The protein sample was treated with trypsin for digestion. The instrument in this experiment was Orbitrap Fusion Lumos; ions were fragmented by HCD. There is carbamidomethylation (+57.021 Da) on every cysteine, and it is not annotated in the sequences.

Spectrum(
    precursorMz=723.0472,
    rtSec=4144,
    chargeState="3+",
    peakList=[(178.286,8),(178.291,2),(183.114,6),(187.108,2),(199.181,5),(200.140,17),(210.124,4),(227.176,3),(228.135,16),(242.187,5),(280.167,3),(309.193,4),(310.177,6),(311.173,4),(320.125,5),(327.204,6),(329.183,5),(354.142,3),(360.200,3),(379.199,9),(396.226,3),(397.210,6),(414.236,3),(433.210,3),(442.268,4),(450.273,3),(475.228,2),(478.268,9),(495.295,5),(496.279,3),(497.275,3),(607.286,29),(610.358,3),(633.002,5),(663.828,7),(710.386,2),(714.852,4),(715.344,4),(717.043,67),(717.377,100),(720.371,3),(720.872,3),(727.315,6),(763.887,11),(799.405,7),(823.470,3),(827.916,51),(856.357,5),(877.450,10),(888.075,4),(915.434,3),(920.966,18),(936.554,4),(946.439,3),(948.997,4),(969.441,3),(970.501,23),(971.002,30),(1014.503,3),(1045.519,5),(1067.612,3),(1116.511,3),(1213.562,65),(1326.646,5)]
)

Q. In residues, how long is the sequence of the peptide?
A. The peptide is 20 residues long.

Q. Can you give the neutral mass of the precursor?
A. First m/z − 1.00728, then × 3: 2166.120 Da.

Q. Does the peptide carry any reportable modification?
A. The answer is no.

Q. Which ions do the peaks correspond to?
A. {"parent-NH3+++": 717.38, "parent-H2O+++": 717.04, "y10+": 1213.56, "y15++": 827.92, "y18++ isotope": 971.00, "y10++": 607.29, "y18++": 970.50, "y17++": 920.97, "a2+": 200.14, "b2+": 228.14, "y13++": 763.89, "y16++": 877.45, "y11++": 663.83, "y14++": 799.41, "y6+": 727.32, "b3+": 327.20, "b4-NH3+": 397.21, "b3-NH3+": 310.18, "b5-H2O+": 495.30, "y7+": 856.36, "internal GASL": 329.18, "internal LI-CO": 199.18, "y11+": 1326.65, "b10-H2O+": 936.55, "b2-H2O+": 210.12, "b3-H2O+": 309.19, "internal LI": 227.18, "y3+": 360.20, "y8+": 969.44, "y12++ isotope": 720.87, "y12++": 720.37, "b4-H2O+": 396.23, "b4+": 414.24, "b9-H2O+": 823.47, "y9+": 1116.51, "b5-NH3+": 496.28, "internal VS": 187.11, "b8-H2O+": 710.39, "y4+": 475.23}

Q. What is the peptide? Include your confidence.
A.
- QVVSVGASLIPFLEHDDANR, 99%

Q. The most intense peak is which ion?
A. It is parent-NH3+++ at m/z 717.377: the whole peptide after loss of ammonia.